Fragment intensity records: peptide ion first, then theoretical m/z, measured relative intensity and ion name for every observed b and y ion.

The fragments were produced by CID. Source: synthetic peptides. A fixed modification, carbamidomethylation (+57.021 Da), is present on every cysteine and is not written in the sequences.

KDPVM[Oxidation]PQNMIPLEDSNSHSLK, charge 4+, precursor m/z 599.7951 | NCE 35
191.111	2	y5+++
229.126	2	y6+++
244.129	6	b2+
258.136	2	y7+++
260.197	3	y2+
286.164	2	y5++
294.147	10	b5++
339.493	3	y9+++
341.182	4	b3+
343.185	16	y6++
347.229	4	y3+
377.188	1	y10+++
386.701	4	y7++
406.702	6	b7++
409.539	13	y11+++
440.250	18	b4+
444.215	10	y8++
447.233	8	y12+++
484.288	10	y4+
508.736	10	y9++
529.244	34	b9++
565.278	14	y10++
571.320	64	y5+
571.614	64	y15+++
585.786	62	b10++
587.286	50	b5+
603.965	5	y16+++
613.804	100	y11++
634.312	7	b11++
652.977	24	y17+++
670.346	35	y12++
684.339	9	b6+
685.363	14	y6+
712.994	18	b19+++
718.350	20	y19+++
735.867	19	y13++
755.376	11	b13++
772.395	12	y7+
792.888	32	y14++
812.397	3	b7+
856.405	8	b15++
856.917	8	y15++
887.422	6	y8+
905.444	33	y16++
913.427	14	b16++
926.440	3	b8+
956.943	5	b17++
1016.464	6	y9+
1025.472	6	b18++
1028.495	1	y18++
1057.480	2	b9+
1077.022	1	y19++
1129.548	1	y10+
1170.565	1	b10+
1226.601	3	y11+

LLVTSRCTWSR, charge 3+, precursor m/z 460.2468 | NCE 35
175.119	1	y1+
227.175	17	b2+
262.151	1	y2+
275.143	1	y4++
326.244	3	b3+
335.716	1	b6++
355.158	1	y5++
415.731	1	b7++
427.292	1	b4+
433.208	1	y6++
448.230	3	y3+
466.255	1	b8++
476.725	4	y7++
514.324	1	b5+
527.248	17	y8++
549.278	1	y4+
559.295	1	b9++
576.783	100	y9++
633.325	7	y10++
670.425	1	b6+
709.309	1	y5+
830.455	1	b7+

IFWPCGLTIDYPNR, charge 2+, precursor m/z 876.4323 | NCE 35
261.160	2	b2+
289.162	1	y2+
386.215	9	y3+
439.722	1	y7++
447.239	9	b3+
496.264	1	y8++
524.775	1	y9++
544.292	1	b4+
549.278	27	y4+
604.790	1	y10++
653.316	67	y11++
664.305	11	y5+
704.323	3	b5+
746.356	100	y12++
761.344	3	b6+
777.389	6	y6+
819.890	2	y13++
878.437	1	y7+
975.476	2	b8+
991.521	3	y8+
1048.542	8	y9+
1088.560	5	b9+
1203.587	9	b10+
1208.573	4	y10+
1305.626	72	y11+
1366.650	6	b11+
1463.703	1	b12+
1491.705	4	y12+
1577.746	1	b13+
1638.773	1	y13+

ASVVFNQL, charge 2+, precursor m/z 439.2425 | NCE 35
132.102	3	y1+
159.076	2	b2+
258.145	9	b3+
260.160	7	y2+
357.213	62	b4+
374.203	100	y3+
504.282	85	b5+
521.272	73	y4+
618.325	8	b6+
620.340	17	y5+
719.409	6	y6+
746.383	21	b7+
806.441	1	y7+

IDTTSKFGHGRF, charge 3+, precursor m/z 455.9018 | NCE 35
161.597	1	y2++
166.086	1	y1+
190.108	1	y3++
229.118	16	b2+
258.638	3	y4++
287.148	1	y5++
322.187	1	y2+
323.674	1	b6++
330.166	2	b3+
360.682	2	y6++
379.209	4	y3+
431.214	1	b4+
494.248	2	b9++
516.268	2	y4+
573.289	3	y5+
626.807	100	y11++
646.341	1	b6+
720.358	4	y6+
793.409	1	b7+
848.453	1	y7+
850.430	1	b8+
935.485	1	y8+
1036.532	1	y9+

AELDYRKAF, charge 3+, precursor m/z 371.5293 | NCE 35
166.086	2	y1+
183.113	1	y3++
201.087	22	b2+
237.123	1	y2+
261.163	1	y4++
314.171	2	b3+
342.695	100	y5++
365.218	9	y3+
374.685	1	b6++
400.208	6	y6++
429.198	21	b4+
438.732	1	b7++
456.751	81	y7++
474.251	4	b8++
521.272	12	y8++
521.319	12	y4+
592.261	1	b5+
684.383	1	y5+
748.362	1	b6+
799.410	1	y6+

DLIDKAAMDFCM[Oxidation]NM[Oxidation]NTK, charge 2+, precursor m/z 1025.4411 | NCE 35
342.202	5	b3+
362.203	7	y3+
457.229	10	b4+
487.237	1	b9++
509.239	4	y4+
560.771	1	b10++
585.324	16	b5+
596.725	2	y9++
623.282	11	y5+
640.786	1	b11++
656.361	39	b6+
662.245	2	y10++
697.764	2	y11++
714.304	2	b12++
727.398	31	b7+
770.317	9	y6+
771.325	6	b13++
797.330	63	y13++
854.844	35	y14++
858.439	51	b8+
901.864	2	b15++
911.386	26	y15++
930.348	38	y7+
952.388	15	b16++
967.928	78	y16++
973.466	100	b9+
1077.416	95	y8+
1120.534	16	b10+
1192.443	59	y9+
1280.565	15	b11+
1323.484	49	y10+
1394.521	67	y11+
1427.600	6	b12+
1465.558	57	y12+
1541.643	8	b13+
1593.653	3	y13+
1688.679	4	b14+
1708.680	3	y14+
1802.722	5	b15+
1903.769	2	b16+

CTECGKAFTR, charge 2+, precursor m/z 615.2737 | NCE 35
175.119	3	y1+
262.086	18	b2+
276.167	13	y2+
340.198	1	y6++
368.641	1	b6++
391.128	19	b3+
404.160	1	b7++
420.213	25	y7++
423.235	44	y3+
477.694	1	b8++
484.735	33	y8++
494.272	100	y4+
528.218	5	b9++
535.258	42	y9++
551.159	14	b4+
608.180	6	b5+
622.367	15	y5+
679.389	73	y6+
736.275	15	b6+
807.312	12	b7+
839.419	98	y7+
954.381	14	b8+
968.462	73	y8+
1055.428	8	b9+
1069.510	3	y9+

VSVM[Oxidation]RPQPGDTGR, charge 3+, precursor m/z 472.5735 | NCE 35
167.098	1	y3++
175.119	1	y1+
187.108	14	b2+
232.140	1	y2+
253.122	1	y5++
286.176	1	b3+
295.160	3	b5++
301.648	19	y6++
333.188	12	y3+
343.686	2	b6++
365.678	1	y7++
407.716	23	b7++
414.204	5	y8++
433.212	4	b4+
448.215	3	y4+
456.242	2	b8++
484.753	1	b9++
492.254	14	y9++
505.237	4	y5+
542.266	8	b10++
565.772	81	y10++
589.313	3	b5+
592.790	1	b11++
602.289	28	y6+
615.306	100	y11++
658.822	83	y12++
686.365	1	b6+
730.348	1	y7+
814.424	6	b7+
827.401	2	y8+
911.477	1	b8+
968.498	1	b9+

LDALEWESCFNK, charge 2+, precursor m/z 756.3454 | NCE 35
229.118	4	b2+
261.156	3	y2+
300.155	15	b3+
408.224	7	y3+
413.239	7	b4+
485.708	1	y7++
542.282	20	b5+
550.229	1	y8++
568.255	17	y4+
606.771	2	y9++
642.290	9	y10++
655.287	50	y5+
699.803	1	y11++
728.361	23	b6+
784.329	45	y6+
857.404	27	b7+
944.436	8	b8+
970.409	100	y7+
1099.451	65	y8+
1104.467	8	b9+
1212.535	11	y9+
1251.535	8	b10+
1283.573	7	y10+
1365.578	10	b11+
1398.599	1	y11+

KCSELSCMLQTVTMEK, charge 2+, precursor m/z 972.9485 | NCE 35
276.155	1	y2+
289.133	4	b2+
376.165	1	b3+
407.196	15	y3+
475.255	4	y8++
505.208	6	b4+
508.244	46	y4+
555.243	6	b9++
607.312	14	y5+
618.292	8	b5+
619.272	4	b10++
620.790	2	y10++
664.306	1	y11++
669.796	7	b11++
705.324	12	b6+
708.360	45	y6+
719.330	4	b12++
720.848	2	y12++
769.854	13	b13++
785.370	15	y13++
828.886	9	y14++
835.374	11	b14++
836.418	35	y7+
865.354	19	b7+
899.896	18	b15++
908.901	50	y15++
949.502	62	y8+
996.395	17	b8+
1080.543	29	y9+
1109.479	46	b9+
1237.537	32	b10+
1240.573	42	y10+
1327.605	100	y11+
1338.585	9	b11+
1437.653	46	b12+
1440.690	27	y12+
1538.701	20	b13+
1569.732	17	y13+
1656.764	40	y14+
1669.742	17	b14+
1798.784	13	b15+
1816.795	17	y15+

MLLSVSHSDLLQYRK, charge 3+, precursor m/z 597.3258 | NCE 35
245.132	7	b2+
297.672	1	y4++
303.214	1	y2+
354.214	1	y5++
358.216	4	b3+
410.756	6	y6++
428.223	1	b8++
445.248	2	b4+
466.277	3	y3+
468.269	1	y7++
485.737	1	b9++
511.785	2	y8++
542.279	1	b10++
544.316	2	b5+
580.315	9	y9++
594.336	1	y4+
623.831	15	y10++
631.348	1	b6+
662.850	1	b12++
673.365	11	y11++
707.420	2	y5+
716.881	44	y12++
744.382	1	b13++
768.407	2	b7+
773.423	100	y13++
820.504	2	y6+
822.432	4	b14++
829.965	17	y14++
855.439	1	b8+
935.531	1	y7+
970.466	3	b9+
1022.563	1	y8+
1083.550	1	b10+
1196.634	1	b11+

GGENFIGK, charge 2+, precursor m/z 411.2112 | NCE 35
147.113	8	y1+
204.134	100	y2+
244.093	13	b3+
289.668	1	y5++
317.218	32	y3+
354.190	23	y6++
358.136	9	b4+
382.701	20	y7++
464.287	19	y4+
505.204	14	b5+
578.330	49	y5+
618.288	50	b6+
675.310	9	b7+
707.372	20	y6+
764.394	1	y7+

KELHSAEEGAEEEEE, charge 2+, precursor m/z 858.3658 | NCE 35
258.145	1	b2+
277.103	1	y2+
371.229	3	b3+
398.203	1	b7++
406.146	2	y3+
491.235	1	b9++
508.288	15	b4+
526.754	2	b10++
535.188	3	y4+
591.275	5	b11++
595.320	4	b5+
655.797	14	b12++
664.231	4	y5+
666.357	10	b6+
720.318	42	b13++
735.268	1	y6+
784.839	100	b14++
792.289	9	y7+
794.318	4	y14++
795.400	19	b7+
921.332	10	y8+
924.442	27	b8+
981.464	6	b9+
1050.375	7	y9+
1052.501	24	b10+
1121.412	4	y10+
1181.543	27	b11+
1208.444	8	y11+
1310.586	20	b12+
1345.503	7	y12+
1439.629	12	b13+
1458.587	4	y13+
1568.671	1	b14+
1587.629	2	y14+